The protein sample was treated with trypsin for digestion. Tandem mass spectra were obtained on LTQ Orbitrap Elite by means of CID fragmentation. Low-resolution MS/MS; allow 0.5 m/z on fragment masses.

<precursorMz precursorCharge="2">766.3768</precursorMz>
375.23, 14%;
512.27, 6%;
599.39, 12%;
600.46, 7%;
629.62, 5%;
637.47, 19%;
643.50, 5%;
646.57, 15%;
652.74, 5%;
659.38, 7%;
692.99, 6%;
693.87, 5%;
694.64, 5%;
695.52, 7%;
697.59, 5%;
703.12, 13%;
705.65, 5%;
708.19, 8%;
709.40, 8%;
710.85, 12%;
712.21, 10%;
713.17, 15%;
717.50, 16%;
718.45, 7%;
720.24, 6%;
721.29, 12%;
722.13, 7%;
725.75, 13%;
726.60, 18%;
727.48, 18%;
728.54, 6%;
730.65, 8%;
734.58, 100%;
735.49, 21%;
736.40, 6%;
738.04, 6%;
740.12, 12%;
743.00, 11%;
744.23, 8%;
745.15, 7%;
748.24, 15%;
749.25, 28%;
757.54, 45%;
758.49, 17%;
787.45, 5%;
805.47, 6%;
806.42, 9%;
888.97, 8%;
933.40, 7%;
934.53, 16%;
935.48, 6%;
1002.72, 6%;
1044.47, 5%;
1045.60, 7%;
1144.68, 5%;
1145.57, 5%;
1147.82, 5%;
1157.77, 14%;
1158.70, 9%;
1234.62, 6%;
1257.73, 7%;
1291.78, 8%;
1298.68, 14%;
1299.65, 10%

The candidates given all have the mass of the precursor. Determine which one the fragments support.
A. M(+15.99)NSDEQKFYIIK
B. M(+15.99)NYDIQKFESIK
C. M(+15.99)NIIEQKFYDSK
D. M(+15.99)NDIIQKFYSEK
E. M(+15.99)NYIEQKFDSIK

Which one? C, M(+15.99)NIIEQKFYDSK.

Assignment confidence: confident
Assignments:
- 512.27: y(4)+
- 659.38: y(5)+
- 787.45: y(6)+
- 1044.47: y(8)+
- 1157.77: y(9)+
- 692.99: y(11)++
- 375.23: b(3)+
- 1298.68: b(10)+
- 599.39: b(5)-H2O+
- 727.48: b(6)-H2O+
- 757.54: p-H2O++
- 728.54: b(6)-H2O+ isotope
- 1158.70: y(9)+ isotope
- 1299.65: b(10)+ isotope